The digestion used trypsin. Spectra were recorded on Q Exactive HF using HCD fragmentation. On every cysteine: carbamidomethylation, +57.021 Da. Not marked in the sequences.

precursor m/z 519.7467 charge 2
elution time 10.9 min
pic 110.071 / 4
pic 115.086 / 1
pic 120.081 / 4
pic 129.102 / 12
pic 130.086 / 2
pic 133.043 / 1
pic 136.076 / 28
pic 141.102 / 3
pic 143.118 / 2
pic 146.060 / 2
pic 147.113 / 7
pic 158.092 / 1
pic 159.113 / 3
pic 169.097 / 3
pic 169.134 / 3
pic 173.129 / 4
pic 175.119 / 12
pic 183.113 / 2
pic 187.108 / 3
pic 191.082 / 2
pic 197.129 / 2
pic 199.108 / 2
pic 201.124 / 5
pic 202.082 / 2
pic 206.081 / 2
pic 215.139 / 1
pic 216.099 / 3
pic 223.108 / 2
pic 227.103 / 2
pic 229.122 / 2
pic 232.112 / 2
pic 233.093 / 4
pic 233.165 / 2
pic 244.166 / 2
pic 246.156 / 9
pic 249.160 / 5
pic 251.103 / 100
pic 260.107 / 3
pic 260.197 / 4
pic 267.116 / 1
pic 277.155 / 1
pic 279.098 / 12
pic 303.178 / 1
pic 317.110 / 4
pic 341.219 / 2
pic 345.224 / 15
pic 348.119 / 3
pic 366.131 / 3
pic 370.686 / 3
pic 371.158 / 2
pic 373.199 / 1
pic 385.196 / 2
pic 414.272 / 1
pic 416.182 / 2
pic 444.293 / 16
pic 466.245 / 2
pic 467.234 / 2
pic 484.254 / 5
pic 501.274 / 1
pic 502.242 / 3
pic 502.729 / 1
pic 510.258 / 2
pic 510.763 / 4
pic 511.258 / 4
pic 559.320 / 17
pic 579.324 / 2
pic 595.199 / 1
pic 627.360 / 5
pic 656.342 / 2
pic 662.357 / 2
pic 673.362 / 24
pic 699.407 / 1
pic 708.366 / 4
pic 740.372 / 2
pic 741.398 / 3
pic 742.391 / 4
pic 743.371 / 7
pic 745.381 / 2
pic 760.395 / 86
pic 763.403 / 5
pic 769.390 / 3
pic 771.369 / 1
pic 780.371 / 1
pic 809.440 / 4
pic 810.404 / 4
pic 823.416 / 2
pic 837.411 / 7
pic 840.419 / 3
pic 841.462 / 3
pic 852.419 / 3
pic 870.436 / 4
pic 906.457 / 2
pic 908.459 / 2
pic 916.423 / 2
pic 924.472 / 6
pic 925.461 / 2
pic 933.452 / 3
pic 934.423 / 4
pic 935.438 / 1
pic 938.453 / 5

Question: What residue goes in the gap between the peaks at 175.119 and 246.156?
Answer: Delta = 71.037; match: alanine (A) (residue mass 71.037).

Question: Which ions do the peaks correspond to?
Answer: 175.119 y1, 246.156 y2, 345.224 y3, 444.293 y4, 559.320 y5, 673.362 y6, 760.395 y7, 279.098 b2, 366.131 b3, 595.199 b5, 158.092 y1-NH3, 656.342 y6-NH3, 742.391 y7-H2O, 743.371 y7-NH3, 348.119 b3-H2O, 251.103 a2, 202.082 int. SN, 317.110 int. SND, 136.076 Y immonium

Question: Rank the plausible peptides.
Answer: DYSNDVVAR
Reliability: 99%